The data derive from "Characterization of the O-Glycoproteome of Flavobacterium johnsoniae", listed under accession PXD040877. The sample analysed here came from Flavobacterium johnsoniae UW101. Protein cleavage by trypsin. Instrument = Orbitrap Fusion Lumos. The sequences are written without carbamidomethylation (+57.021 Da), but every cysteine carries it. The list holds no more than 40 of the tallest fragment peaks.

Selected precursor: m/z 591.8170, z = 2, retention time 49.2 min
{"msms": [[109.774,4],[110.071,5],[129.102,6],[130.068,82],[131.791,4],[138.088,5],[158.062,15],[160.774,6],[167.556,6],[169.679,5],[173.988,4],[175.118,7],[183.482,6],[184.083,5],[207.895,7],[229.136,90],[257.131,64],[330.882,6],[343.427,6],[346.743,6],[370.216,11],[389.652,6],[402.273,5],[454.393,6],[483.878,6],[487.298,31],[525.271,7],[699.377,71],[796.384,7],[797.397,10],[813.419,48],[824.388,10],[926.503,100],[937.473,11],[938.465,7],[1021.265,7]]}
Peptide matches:
  [Delta:H(2)C(2)]-MVLNPDVNVR - 85%
Modified residues: an acetaldehyde adduct on the N-terminus; Monoisotopic mass: 1181.6227 Da; Cleavages seen: 6 of 9; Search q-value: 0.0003; Organism: Flavobacterium johnsoniae; Residues whose order the peaks leave open: P5-D6, V7-V9
Peak annotations: 926.503: y8; 229.136: a2; 130.068: a1; 699.377: y6; 257.131: b2; 813.419: y7; 487.298: y4; 158.062: b1; 370.216: b3; 175.118: y1